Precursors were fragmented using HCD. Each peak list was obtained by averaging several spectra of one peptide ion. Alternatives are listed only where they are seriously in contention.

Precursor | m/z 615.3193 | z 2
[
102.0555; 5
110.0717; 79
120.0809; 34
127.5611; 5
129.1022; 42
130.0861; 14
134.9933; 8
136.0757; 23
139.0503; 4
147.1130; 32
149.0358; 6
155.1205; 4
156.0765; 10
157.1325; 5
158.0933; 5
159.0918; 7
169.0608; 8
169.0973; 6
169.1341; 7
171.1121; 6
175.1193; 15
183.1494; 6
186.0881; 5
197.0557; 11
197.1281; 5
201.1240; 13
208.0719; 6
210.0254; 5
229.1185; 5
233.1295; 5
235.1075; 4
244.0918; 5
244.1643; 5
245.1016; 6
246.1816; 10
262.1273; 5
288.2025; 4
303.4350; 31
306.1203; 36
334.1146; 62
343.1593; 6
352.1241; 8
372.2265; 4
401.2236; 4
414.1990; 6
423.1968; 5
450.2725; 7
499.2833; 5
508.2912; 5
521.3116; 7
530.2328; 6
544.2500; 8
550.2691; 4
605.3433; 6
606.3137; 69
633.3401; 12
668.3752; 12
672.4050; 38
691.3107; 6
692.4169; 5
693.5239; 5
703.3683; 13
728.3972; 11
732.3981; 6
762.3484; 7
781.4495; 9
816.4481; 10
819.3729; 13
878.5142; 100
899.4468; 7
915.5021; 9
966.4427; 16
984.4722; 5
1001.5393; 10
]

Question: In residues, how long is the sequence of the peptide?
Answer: Its length is 11 residues.

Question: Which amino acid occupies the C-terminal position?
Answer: Lysine (K).

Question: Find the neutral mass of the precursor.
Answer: Taking the proton mass 1.00728 off the m/z and then multiplying by 2 gives 1228.624 Da.

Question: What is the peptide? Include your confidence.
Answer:
#1 DGH[+42.0106]PLFAGFVK, probability 99%

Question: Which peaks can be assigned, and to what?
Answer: 110.0717 imm. H, 120.0809 imm. F, 129.1022 y1-H2O, 130.0861 y1-NH3, 147.1130 y1, 246.1816 y2, 334.1146 b3-H2O, 352.1241 b3, 423.1968 int(FAGF), 450.2725 y4, 521.3116 y5, 544.2500 b5-H2O, 606.3137 p-H2O 2+, 633.3401 int(PLFAGF), 668.3752 y6, 691.3107 b6-H2O, 762.3484 b7-H2O, 781.4495 y7, 819.3729 b8-H2O, 878.5142 y8, 966.4427 b9-H2O, 984.4722 b9